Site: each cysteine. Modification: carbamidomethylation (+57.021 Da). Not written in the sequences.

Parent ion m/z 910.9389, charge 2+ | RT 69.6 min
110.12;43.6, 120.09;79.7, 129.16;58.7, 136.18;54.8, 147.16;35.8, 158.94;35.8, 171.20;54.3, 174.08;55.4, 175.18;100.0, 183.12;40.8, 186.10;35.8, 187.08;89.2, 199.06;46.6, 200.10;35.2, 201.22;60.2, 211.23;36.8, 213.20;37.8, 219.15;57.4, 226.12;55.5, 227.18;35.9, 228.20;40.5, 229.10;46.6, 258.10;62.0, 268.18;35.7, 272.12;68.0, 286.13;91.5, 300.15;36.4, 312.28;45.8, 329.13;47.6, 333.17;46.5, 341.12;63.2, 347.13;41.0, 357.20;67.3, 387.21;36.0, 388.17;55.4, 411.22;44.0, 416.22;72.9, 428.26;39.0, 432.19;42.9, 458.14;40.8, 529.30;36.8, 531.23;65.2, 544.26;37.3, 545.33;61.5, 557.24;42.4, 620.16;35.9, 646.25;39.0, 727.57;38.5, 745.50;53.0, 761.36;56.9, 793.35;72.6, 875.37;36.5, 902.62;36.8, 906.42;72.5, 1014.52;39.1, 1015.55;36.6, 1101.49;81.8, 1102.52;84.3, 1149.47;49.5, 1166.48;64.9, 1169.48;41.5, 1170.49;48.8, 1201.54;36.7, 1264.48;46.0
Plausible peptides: {"GEVAEAVSGM(ox)LSELQER": 0.98}
PTMs: oxidation on M10 | Molecular formula: C74H125N21O30S | Monoisotopic mass: 1819.8622 Da | Precursor mass error: +0.6 ppm | Explained intensity: 20% | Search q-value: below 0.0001
Fragment annotation: 175.18: y1; 187.08: b2; 258.10: a3; 268.18: b3-H2O; 286.13: b3; 357.20: b4; 432.19: y3; 545.33: y4; 557.24: b6; 761.36: y6

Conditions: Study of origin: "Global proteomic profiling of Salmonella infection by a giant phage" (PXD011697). Origin (species): Salmonella phage SPN3US. Sample details: material: cells; medium: M9CA medium with glucose. The enzyme used for digestion was trypsin. MS instrument: Orbitrap Fusion Lumos. Fragment tolerance: 0.5 m/z.